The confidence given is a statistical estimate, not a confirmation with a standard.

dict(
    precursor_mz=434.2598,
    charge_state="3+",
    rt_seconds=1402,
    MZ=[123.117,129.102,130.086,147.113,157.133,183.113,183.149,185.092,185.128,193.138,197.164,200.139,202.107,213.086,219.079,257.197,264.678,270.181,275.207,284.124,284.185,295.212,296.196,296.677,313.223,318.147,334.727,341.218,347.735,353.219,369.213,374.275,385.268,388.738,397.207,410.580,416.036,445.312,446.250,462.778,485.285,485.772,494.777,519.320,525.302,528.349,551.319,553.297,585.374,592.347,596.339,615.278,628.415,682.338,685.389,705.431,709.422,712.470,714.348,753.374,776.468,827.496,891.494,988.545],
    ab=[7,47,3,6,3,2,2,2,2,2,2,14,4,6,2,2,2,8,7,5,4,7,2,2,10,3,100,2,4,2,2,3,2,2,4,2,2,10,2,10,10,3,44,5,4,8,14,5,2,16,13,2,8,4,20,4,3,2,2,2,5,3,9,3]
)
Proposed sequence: AKLPN(deam)AIM(ox)AVKK 99%
Mods: deamidation on N5 and oxidation on M8
Calculated mass: 1299.7584 Da
Mass error: -0.7 ppm
Backbone bonds with an ion: 11 of 11
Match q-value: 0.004
Observed mass: 1299.758 Da
Residues whose order the peaks leave open: none
Fragment ions: 129.10 is y1-H2O | 130.09 is y1-NH3 | 147.11 is y1 | 183.11 is b2-NH3 | 200.14 is b2 | 257.20 is y2-H2O | 264.68 is y5-CH4SO(2+) | 275.21 is y2 | 284.12 is int(PN(deam)A) | 295.21 is b3-H2O | 296.20 is b3-NH3 | 296.68 is y5(2+) | 313.22 is b3 | 318.15 is int(M(ox)AV) | 353.22 is y6(2+) | 374.28 is y3 | 388.74 is y7(2+) | 397.21 is int(LPN(deam)A) | 410.58 is y11(3+) | 445.31 is y4 | 446.25 is y8(2+) | 462.78 is y9-CH4SO(2+) | 494.78 is y9(2+) | 519.32 is y10-CH4SO(2+) | 525.30 is b5 | 528.35 is y5-CH4SO | 551.32 is y10(2+) | 592.35 is y5 | 596.34 is b6 | 615.28 is int(PN(deam)AIM(ox)A) | 705.43 is y6 | 709.42 is b7 | 712.47 is y7-CH4SO | 776.47 is y7 | 827.50 is y8-CH4SO | 891.49 is y8 | 988.55 is y9

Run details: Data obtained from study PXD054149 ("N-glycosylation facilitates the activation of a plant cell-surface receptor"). Sample species: Arabidopsis thaliana. The sample: material: seedlings, MIK2-HA gel band; genotype: 35S::MIK2-HA overexpression; time: 2 weeks; medium: 1/2 MS plates; extract: anti-HA immunoprecipitation, in-gel trypsin digest. Enzyme used for proteolysis: trypsin. The instrument in this experiment was Orbitrap Fusion Lumos; ions were fragmented by HCD.